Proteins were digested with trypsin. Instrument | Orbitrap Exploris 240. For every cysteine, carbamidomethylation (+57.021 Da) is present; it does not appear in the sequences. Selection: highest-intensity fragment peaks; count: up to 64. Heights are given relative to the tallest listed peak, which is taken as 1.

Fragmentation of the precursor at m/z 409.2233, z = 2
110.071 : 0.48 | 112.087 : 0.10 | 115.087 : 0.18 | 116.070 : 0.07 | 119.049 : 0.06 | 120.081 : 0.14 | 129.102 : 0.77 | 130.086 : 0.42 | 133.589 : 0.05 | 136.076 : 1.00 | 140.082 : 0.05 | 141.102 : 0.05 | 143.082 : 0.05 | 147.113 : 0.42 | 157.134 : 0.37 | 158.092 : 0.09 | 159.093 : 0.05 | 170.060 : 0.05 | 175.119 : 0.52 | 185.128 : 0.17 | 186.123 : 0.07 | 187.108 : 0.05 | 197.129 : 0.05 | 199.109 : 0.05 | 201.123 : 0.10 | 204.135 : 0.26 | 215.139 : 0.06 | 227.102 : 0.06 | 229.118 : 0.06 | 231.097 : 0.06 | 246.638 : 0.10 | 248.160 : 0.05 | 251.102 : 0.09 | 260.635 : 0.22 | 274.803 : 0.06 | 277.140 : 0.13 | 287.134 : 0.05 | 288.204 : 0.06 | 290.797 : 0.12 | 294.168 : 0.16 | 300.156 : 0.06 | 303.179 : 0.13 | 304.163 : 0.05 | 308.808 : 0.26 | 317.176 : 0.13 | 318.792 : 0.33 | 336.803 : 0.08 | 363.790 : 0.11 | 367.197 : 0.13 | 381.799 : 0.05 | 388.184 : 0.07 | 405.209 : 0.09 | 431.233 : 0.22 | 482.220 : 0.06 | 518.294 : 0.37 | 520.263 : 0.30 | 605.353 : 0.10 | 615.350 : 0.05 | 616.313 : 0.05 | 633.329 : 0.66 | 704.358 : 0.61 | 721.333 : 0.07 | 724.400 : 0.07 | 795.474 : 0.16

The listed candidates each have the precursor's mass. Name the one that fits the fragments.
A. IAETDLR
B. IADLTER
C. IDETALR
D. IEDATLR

Candidate B, IADLTER.

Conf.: high, 99%
Peak identities: y1 (175.119); y2 (304.163); y3 (405.209); y4 (518.294); y6 (704.358); b2 (185.128); b3 (300.156); y1-17 (158.092); y2-17 (287.134); y3-17 (388.184); a2 (157.134); R-17 immonium (112.087)